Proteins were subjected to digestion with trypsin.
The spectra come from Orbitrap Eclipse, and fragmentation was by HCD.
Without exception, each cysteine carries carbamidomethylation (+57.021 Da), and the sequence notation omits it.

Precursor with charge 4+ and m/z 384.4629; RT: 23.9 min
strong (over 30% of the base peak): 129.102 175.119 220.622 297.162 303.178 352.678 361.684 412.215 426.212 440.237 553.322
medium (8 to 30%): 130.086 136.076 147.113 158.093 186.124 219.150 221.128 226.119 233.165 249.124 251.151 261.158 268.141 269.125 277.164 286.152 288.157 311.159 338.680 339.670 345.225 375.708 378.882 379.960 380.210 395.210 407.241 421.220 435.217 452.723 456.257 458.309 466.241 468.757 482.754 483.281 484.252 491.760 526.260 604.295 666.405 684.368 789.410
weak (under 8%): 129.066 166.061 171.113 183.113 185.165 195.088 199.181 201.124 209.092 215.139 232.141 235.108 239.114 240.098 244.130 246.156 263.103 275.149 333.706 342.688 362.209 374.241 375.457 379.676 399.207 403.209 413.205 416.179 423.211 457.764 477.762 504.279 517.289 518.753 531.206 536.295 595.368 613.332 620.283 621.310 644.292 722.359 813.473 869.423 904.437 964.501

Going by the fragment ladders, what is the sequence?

Precursor (4+) at m/z 384.4629: neutral mass 1533.822 Da.

Beginning at water plus a proton (19.018), read the y ions from the C-terminus:
y1 175.119: +156.101 = R
y2 246.156: +71.037 = A
y3 303.178: +57.022 = G
y4 440.237: +137.059 = H
y5 553.322: +113.085 = L/I
y6 666.405: +113.083 = L/I
y7 813.473: +147.068 = F
Interval from the last y ion to the full peptide (MH+): 721.36 = a gap that this step does not resolve

b ions read from the N-terminal end; the starting point is a proton (1.007):
b2 286.152: +285.145 = a mass that would fit E + R, or V + W
b4 484.252: +198.100 = a mass that would fit P + T
b5 621.310: +137.058 = H
b6 722.359: +101.049 = T
b7 869.423: +147.064 = F

Putting the steps together: [285.145 Da][198.100 Da]HTFLLHGAR. This is not a full sequence. L is written for L/I.

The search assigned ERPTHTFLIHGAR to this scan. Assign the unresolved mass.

ER accounts for the 285.145 gap (calc. 285.144).
PT accounts for the 198.100 gap (calc. 198.100).
The peptide's calculated mass is 1533.816 Da.

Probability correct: 0.99
Explained peaks:
m/z 303.178: y3
m/z 440.237: y4
m/z 220.622: y4++
m/z 426.212: b7-H2O++
m/z 175.119: y1
m/z 352.678: b6-H2O++
m/z 553.322: y5
m/z 361.684: b6++
m/z 221.128: int TF-CO
m/z 666.405: y6
m/z 379.960: prec-H2O++++
m/z 380.210: prec-NH3++++
m/z 435.217: b7++
m/z 484.252: b4
m/z 286.152: b2
m/z 249.124: int TF
m/z 269.125: b2-NH3
m/z 482.754: b8-H2O++
m/z 491.760: b8++
m/z 311.159: b5++
m/z 466.241: b4-H2O
m/z 268.141: b2-H2O
m/z 158.093: y1-NH3
m/z 456.257: a4
m/z 407.241: y7++
m/z 251.151: int IH
m/z 277.164: y5++
m/z 423.211: y4-NH3
m/z 333.706: y6++
m/z 362.209: int TFL
m/z 536.295: y5-NH3
m/z 813.473: y7
m/z 246.156: y2
m/z 239.114: int TH
m/z 621.310: b5
m/z 129.066: int GA
m/z 869.423: b7
m/z 195.088: int HG
m/z 964.501: b8-H2O
m/z 457.764: y8++
m/z 722.359: b6
m/z 517.289: y9-H2O++